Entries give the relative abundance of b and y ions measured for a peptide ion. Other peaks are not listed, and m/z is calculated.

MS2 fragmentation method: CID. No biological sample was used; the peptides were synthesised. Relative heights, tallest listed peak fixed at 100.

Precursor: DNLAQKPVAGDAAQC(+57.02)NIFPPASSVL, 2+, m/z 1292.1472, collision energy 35
405.23 0.24 = y4
414.20 0.83 = b4
476.27 0.34 = y5
542.26 1.14 = b5
573.32 1.19 = y6
670.35 58.89 = b6
670.38 58.89 = y7
767.40 0.48 = b7
770.36 0.19 = b15(2+)
817.45 14.59 = y8
866.47 3.98 = b8
930.53 1.54 = y9
937.51 4.35 = b9
957.46 1.45 = b18(2+)
994.53 1.16 = b10
1005.99 0.88 = b19(2+)
1021.52 1.76 = y20(2+)
1044.57 2.08 = y10
1054.52 0.19 = b20(2+)
1085.55 3.16 = y21(2+)
1090.03 6.27 = b21(2+)
1109.56 4.82 = b11
1121.07 1.13 = y22(2+)
1133.55 2.36 = b22(2+)
1177.07 1.42 = b23(2+)
1177.61 1.28 = y23(2+)
1180.60 2.67 = b12
1204.60 4.99 = y11
1226.60 10.52 = b24(2+)
1251.63 8.04 = b13
1332.66 3.91 = y12
1379.69 5.18 = b14
1403.70 0.96 = y13
1474.74 1.63 = y14
1539.72 3.26 = b15
1589.76 0.17 = y15
1646.78 3.63 = y16
1653.76 2.34 = b16
1717.82 6.81 = y17
1766.85 20.72 = b17
1816.89 0.44 = y18
1913.92 100.00 = b18
1913.94 100.00 = y19

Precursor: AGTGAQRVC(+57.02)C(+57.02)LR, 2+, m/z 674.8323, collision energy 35
230.11 5.00 = b3
287.14 3.94 = b4
288.20 8.37 = y2
358.17 7.74 = b5
371.20 2.52 = b8(2+)
432.22 9.27 = y6(2+)
448.23 27.73 = y3
451.22 10.16 = b9(2+)
486.23 5.53 = b6
496.25 10.03 = y7(2+)
531.77 20.13 = y8(2+)
560.28 25.32 = y9(2+)
587.78 14.07 = b11(2+)
608.26 100.00 = y4
610.80 35.86 = y10(2+)
639.31 15.28 = y11(2+)
642.33 72.75 = b7
707.33 90.62 = y5
741.40 33.52 = b8
863.43 3.22 = y6
901.43 29.35 = b9
991.49 2.58 = y7
1061.46 24.50 = b10
1062.53 7.96 = y8
1119.55 0.97 = y9
1174.55 64.50 = b11
1220.60 1.34 = y10

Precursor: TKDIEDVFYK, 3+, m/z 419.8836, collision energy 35
147.11 4.57 = y1
173.09 2.31 = b3(2+)
229.13 9.10 = y3(2+)
230.15 4.99 = b2
278.66 14.86 = y4(2+)
294.16 54.25 = b5(2+)
310.18 16.09 = y2
336.17 21.75 = y5(2+)
351.67 36.62 = b6(2+)
401.20 40.87 = b7(2+)
457.24 100.00 = y7(2+)
457.24 100.00 = y3
458.26 45.51 = b4
474.74 9.61 = b8(2+)
514.75 7.42 = y8(2+)
556.27 27.27 = b9(2+)
556.31 27.27 = y4
578.80 16.32 = y9(2+)
587.30 21.80 = b5
671.34 64.50 = y5
702.33 24.87 = b6
800.38 2.42 = y6
801.40 3.83 = b7
913.47 0.11 = y7
948.47 0.28 = b8

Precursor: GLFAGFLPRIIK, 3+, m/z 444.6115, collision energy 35
147.11 0.05 = y1
171.11 5.58 = b2
260.20 0.02 = y2
313.72 0.48 = y5(2+)
318.18 3.37 = b3
370.26 0.63 = y6(2+)
373.28 0.05 = y3
389.22 3.54 = b4
472.31 18.36 = y8(2+)
507.83 13.55 = y9(2+)
529.38 0.03 = y4
536.82 0.23 = b10(2+)
581.36 100.00 = y10(2+)
593.31 0.27 = b6
593.36 0.27 = b11(2+)
626.43 0.38 = y5
637.90 0.02 = y11(2+)
706.39 0.13 = b7
739.52 0.03 = y6
943.61 0.01 = y8
959.55 0.01 = b9
1014.65 0.02 = y9
1072.63 0.01 = b10

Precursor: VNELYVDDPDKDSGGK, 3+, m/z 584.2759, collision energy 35
204.13 0.15 = y2
214.12 7.50 = b2
232.11 0.03 = y5(2+)
261.16 0.07 = y3
296.16 0.38 = y6(2+)
343.16 7.11 = b3
348.19 4.10 = y4
353.67 0.21 = y7(2+)
402.20 6.71 = y8(2+)
456.25 4.89 = b4
459.71 9.99 = y9(2+)
463.21 0.50 = y5
517.23 6.14 = y10(2+)
566.76 20.37 = y11(2+)
591.31 0.73 = y6
619.31 1.92 = b5
644.81 0.46 = b11(2+)
648.29 52.83 = y12(2+)
702.32 4.04 = b12(2+)
704.83 44.68 = y13(2+)
706.34 3.12 = y7
718.38 0.99 = b6
745.84 0.17 = b13(2+)
769.35 100.00 = y14(2+)
803.39 0.55 = y8
826.38 43.12 = y15(2+)
833.40 1.66 = b7
918.42 0.53 = y9
948.43 1.56 = b8
1033.44 0.15 = y10
1045.48 0.04 = b9
1132.51 0.17 = y11
1160.51 0.05 = b10

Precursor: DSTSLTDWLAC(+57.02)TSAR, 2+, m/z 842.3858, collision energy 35
246.16 4.53 = y2
304.11 0.18 = b3
333.19 10.66 = y3
391.15 0.83 = b4
434.24 21.19 = y4
504.23 9.67 = b5
540.25 3.07 = y9(2+)
594.27 59.13 = y5
605.28 9.49 = b6
647.32 6.64 = y11(2+)
665.30 100.00 = y6
690.83 5.47 = y12(2+)
720.30 12.56 = b7
741.36 8.23 = y13(2+)
778.39 60.60 = y7
906.38 20.07 = b8
964.47 29.03 = y8
1019.47 34.69 = b9
1079.49 35.03 = y9
1090.51 31.03 = b10
1180.54 62.01 = y10
1250.54 13.50 = b11
1293.63 9.50 = y11
1351.58 11.91 = b12
1380.66 5.85 = y12
1438.62 6.83 = b13
1481.71 0.81 = y13
1509.65 3.54 = b14

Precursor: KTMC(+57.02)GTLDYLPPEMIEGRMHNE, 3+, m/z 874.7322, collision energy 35
261.11 0.22 = b4(2+)
262.10 0.43 = y2
340.15 0.34 = b6(2+)
361.19 0.30 = b3
372.17 0.70 = y6(2+)
399.16 1.83 = y3
454.20 0.66 = b8(2+)
493.23 0.72 = y8(2+)
521.22 0.88 = b4
530.20 1.21 = y4
535.74 0.76 = b9(2+)
558.75 1.41 = y9(2+)
578.24 0.41 = b5
592.28 0.71 = b10(2+)
623.27 1.12 = y10(2+)
671.80 4.38 = y11(2+)
679.29 1.26 = b6
686.30 1.64 = y5
689.33 0.95 = b12(2+)
720.32 100.00 = y12(2+)
743.33 7.70 = y6
753.85 1.66 = b13(2+)
776.87 2.77 = y13(2+)
792.37 4.91 = b7
858.40 6.79 = y14(2+)
907.40 6.60 = b8
915.91 2.73 = y15(2+)
940.44 0.74 = b16(2+)
968.95 0.57 = b17(2+)
972.45 1.63 = y16(2+)
985.45 4.85 = y8
1047.00 1.61 = b18(2+)
1051.49 3.41 = y18(2+)
1070.46 7.12 = b9
1112.52 5.93 = b19(2+)
1116.49 3.36 = y9
1131.50 3.56 = y19(2+)
1181.05 5.94 = b20(2+)
1183.55 38.23 = b10
1197.02 2.21 = y20(2+)
1238.07 0.99 = b21(2+)
1245.54 1.44 = y10
1247.55 8.76 = y21(2+)
1280.60 0.79 = b11
1342.59 7.04 = y11
1377.65 0.17 = b12
1439.64 9.09 = y12
1506.70 1.04 = b13
1552.72 0.31 = y13
1637.74 0.35 = b14
1715.79 0.17 = y14
1750.82 0.18 = b15
1879.86 0.12 = b16

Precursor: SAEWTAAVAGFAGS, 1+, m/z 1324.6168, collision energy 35
438.20 0.19 = y5
474.20 1.23 = b4
509.24 0.24 = y6
575.25 0.81 = b5
608.30 4.12 = y7
646.28 1.46 = b6
679.34 5.89 = y8
717.32 6.16 = b7
750.38 4.68 = y9
816.39 22.19 = b8
851.43 8.22 = y10
887.43 27.95 = b9
944.45 21.61 = b10
1037.51 3.69 = y11
1091.52 85.64 = b11
1162.55 100.00 = b12
1166.55 1.02 = y12
1219.57 52.73 = b13
1237.58 0.76 = y13

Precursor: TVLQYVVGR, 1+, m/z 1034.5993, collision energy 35
314.21 13.77 = b3
331.21 25.76 = y3
430.28 29.91 = y4
442.27 26.15 = b4
593.34 44.90 = y5
605.33 82.81 = b5
704.40 100.00 = b6
721.40 33.89 = y6
803.47 31.08 = b7
834.48 39.67 = y7
860.49 17.21 = b8
933.55 39.09 = y8

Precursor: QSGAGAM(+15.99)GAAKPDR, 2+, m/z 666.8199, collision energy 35
216.10 2.64 = b2
273.12 1.56 = b3
344.16 5.46 = b4
387.20 100.00 = y3
431.22 3.13 = y8(2+)
472.22 5.71 = b6
515.29 35.45 = y4
530.76 1.55 = y11(2+)
559.27 52.10 = y12(2+)
579.76 2.96 = b13(2+)
586.33 21.66 = y5
602.79 21.28 = y13(2+)
619.25 12.21 = b7
676.27 3.05 = b8
714.39 34.30 = y7
818.35 11.33 = b10
861.42 6.11 = y8
932.46 13.02 = y9
946.44 13.53 = b11
989.48 28.71 = y10
1060.52 9.64 = y11
1117.54 16.20 = y12
1158.52 18.23 = b13
1204.57 5.07 = y13

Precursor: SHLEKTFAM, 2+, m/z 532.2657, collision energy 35
150.06 0.85 = y1
221.10 14.92 = y2
225.10 76.37 = b2
234.12 0.15 = b4(2+)
298.16 0.39 = b5(2+)
299.16 0.79 = y5(2+)
338.18 32.84 = b3
348.69 1.06 = b6(2+)
368.16 2.17 = y3
420.22 0.91 = y7(2+)
422.22 7.53 = b7(2+)
457.74 28.91 = b8(2+)
467.22 27.98 = b4
469.21 3.35 = y4
488.75 30.64 = y8(2+)
595.32 7.43 = b5
597.31 11.25 = y5
696.37 5.41 = b6
726.35 44.56 = y6
839.43 100.00 = y7
843.44 10.28 = b7
914.47 17.20 = b8
976.49 0.05 = y8

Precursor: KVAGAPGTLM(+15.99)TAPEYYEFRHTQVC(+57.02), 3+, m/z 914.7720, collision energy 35
278.12 2.68 = y2
291.17 0.50 = b7(2+)
299.21 2.87 = b3
356.23 1.38 = b4
398.24 1.75 = b9(2+)
406.18 4.84 = y3
427.27 15.80 = b5
474.23 3.48 = y7(2+)
507.22 4.19 = y4
522.28 1.58 = b11(2+)
524.32 5.63 = b6
557.80 2.67 = b12(2+)
581.34 4.46 = b7
606.33 4.23 = b13(2+)
620.28 4.88 = y9(2+)
644.28 5.59 = y5
682.39 10.16 = b8
752.38 6.79 = b15(2+)
766.34 9.33 = y11(2+)
795.47 13.33 = b9
800.38 21.58 = y6
814.86 23.21 = y12(2+)
850.38 40.41 = y13(2+)
898.43 22.56 = b17(2+)
942.51 5.66 = b10
947.45 12.18 = y7
974.42 3.81 = y15(2+)
1043.56 7.21 = b11
1050.02 7.48 = b19(2+)
1076.49 11.55 = y8
1081.49 1.37 = y17(2+)
1110.00 8.04 = y18(2+)
1114.59 14.27 = b12
1118.55 14.47 = b20(2+)
1158.52 100.00 = y19(2+)
1169.07 24.13 = b21(2+)
1194.04 7.72 = y20(2+)
1211.65 6.00 = b13
1222.55 22.47 = y21(2+)
1233.10 16.83 = b22(2+)
1239.56 12.38 = y9
1258.07 49.78 = y22(2+)
1282.63 16.41 = b23(2+)
1307.61 23.41 = y23(2+)
1340.69 4.13 = b14
1402.62 3.63 = y10
1503.75 2.15 = b15
1531.66 1.68 = y11
1628.72 11.94 = y12
1666.81 0.31 = b16
1699.75 2.76 = y13
1795.86 0.37 = b17
1800.80 0.33 = y14
1947.84 0.92 = y15

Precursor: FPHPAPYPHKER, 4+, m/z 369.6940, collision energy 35
144.76 0.02 = y3(3+)
175.12 1.52 = y1
191.60 1.04 = b3(2+)
216.63 1.55 = y3(2+)
222.79 0.17 = y5(3+)
240.12 0.82 = b4(2+)
245.13 0.46 = b2
275.64 15.81 = b5(2+)
277.15 0.91 = y6(3+)
285.16 0.50 = y4(2+)
304.16 1.45 = y2
309.50 6.47 = y7(3+)
324.17 0.78 = b6(2+)
333.18 0.68 = y8(3+)
333.69 7.12 = y5(2+)
348.84 3.52 = b9(3+)
365.53 0.33 = y9(3+)
382.19 11.25 = b3
391.54 1.20 = b10(3+)
405.70 0.95 = b7(2+)
411.22 5.35 = y10(3+)
415.22 1.65 = y6(2+)
432.26 4.02 = y3
434.55 1.09 = b11(3+)
443.57 76.81 = y11(3+)
463.75 100.00 = y7(2+)
479.24 3.35 = b4
499.26 4.62 = y8(2+)
522.76 0.52 = b9(2+)
547.79 46.68 = y9(2+)
550.28 1.07 = b5
569.32 0.93 = y4
586.80 0.01 = b10(2+)
616.32 0.25 = y10(2+)
647.33 0.13 = b6
651.32 0.01 = b11(2+)
666.37 8.56 = y5
810.39 0.28 = b7
829.43 0.08 = y6
926.48 0.24 = y7
997.52 0.01 = y8

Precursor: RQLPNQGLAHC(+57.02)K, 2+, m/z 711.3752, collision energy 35
285.17 6.09 = b2
307.14 35.60 = y2
369.21 5.51 = b6(2+)
397.72 2.01 = b7(2+)
398.25 20.35 = b3
407.21 0.32 = y7(2+)
444.20 28.52 = y3
454.26 3.66 = b8(2+)
464.23 0.38 = y8(2+)
489.78 2.01 = b9(2+)
495.30 1.96 = b4
512.75 2.52 = y9(2+)
515.24 21.77 = y4
558.31 45.92 = b10(2+)
569.30 0.56 = y10(2+)
609.35 12.26 = b5
628.32 5.17 = y5
633.32 0.63 = y11(2+)
638.32 70.31 = b11(2+)
685.35 19.03 = y6
737.41 15.09 = b6
794.43 9.76 = b7
813.40 2.58 = y7
907.51 45.97 = b8
927.45 1.68 = y8
978.55 100.00 = b9
1024.50 33.86 = y9
1115.61 72.85 = b10
1137.58 5.61 = y10
1265.64 6.65 = y11
1275.64 1.03 = b11